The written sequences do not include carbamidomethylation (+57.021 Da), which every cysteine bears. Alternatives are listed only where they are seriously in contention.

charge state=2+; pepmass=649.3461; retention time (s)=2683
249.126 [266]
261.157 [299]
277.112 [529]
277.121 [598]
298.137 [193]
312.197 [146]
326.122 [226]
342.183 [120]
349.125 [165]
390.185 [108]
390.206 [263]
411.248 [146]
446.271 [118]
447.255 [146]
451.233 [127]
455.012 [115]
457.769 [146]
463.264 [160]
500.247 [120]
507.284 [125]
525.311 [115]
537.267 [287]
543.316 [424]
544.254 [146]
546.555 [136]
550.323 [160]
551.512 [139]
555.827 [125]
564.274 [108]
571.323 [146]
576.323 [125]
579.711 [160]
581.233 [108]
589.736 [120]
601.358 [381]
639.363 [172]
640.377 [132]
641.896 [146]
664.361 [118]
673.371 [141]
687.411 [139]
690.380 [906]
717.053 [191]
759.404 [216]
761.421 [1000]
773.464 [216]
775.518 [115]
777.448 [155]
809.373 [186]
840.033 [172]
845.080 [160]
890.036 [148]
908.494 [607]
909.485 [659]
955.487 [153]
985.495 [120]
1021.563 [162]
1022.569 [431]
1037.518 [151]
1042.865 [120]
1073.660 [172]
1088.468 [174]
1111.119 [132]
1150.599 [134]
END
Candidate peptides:
1. FELFAFPTTPK - 0.99
Modifications: none
Precursor error: +1.7 ppm
Intensity explained: 34%
Neutral mass: 1296.678 Da
Peak labels:
m/z 543.316: y5
m/z 690.380: y6
m/z 761.421: y7
m/z 908.494: y8
m/z 1021.563: y9
m/z 1150.599: y10
m/z 277.121: b2
m/z 390.206: b3
m/z 537.267: b4
m/z 525.311: y5-18
m/z 249.126: a2

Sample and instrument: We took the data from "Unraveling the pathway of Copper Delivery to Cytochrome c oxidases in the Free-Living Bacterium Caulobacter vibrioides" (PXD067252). The biological material was derived from Caulobacter vibrioides NA1000. Experimental condition: strain: NA1000; material: whole cells. Digestion of the proteins employed trypsin. Instrument: timsTOF Pro.